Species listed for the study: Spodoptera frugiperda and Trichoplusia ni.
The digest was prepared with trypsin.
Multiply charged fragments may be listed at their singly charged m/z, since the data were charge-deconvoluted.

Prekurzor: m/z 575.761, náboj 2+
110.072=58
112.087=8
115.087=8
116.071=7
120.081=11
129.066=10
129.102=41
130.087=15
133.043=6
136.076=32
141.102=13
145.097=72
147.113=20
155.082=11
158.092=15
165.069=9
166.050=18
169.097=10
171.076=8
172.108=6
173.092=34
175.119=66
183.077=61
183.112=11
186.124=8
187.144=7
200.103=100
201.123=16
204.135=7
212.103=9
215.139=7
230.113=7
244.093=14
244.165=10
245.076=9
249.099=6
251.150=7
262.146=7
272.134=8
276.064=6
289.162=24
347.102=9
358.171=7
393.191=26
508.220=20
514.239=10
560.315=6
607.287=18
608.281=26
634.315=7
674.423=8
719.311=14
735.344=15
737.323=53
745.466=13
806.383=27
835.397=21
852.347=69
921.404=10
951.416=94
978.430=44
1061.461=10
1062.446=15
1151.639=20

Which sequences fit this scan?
{"TAGDAQVDMSR": "confident, 99%"}

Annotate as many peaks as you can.
mz,ion
145.097,a(2)
175.119,y(1)
978.430,y(9)
173.092,b(2)
806.383,y(7)
393.191,y(3)
508.220,y(4)
607.287,y(5)
158.092,y(1)-NH3
735.344,y(6)
244.093,AGD internal
155.082,b(2)-H2O
921.404,y(8)
212.103,b(3)-H2O
112.087,immonium R-NH3
230.113,b(3)

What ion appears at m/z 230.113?
The peak at m/z 230.113 is assigned to b(3), which represents the first 3 residues (TAG), charge 1+.

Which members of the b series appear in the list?
b2 and b3.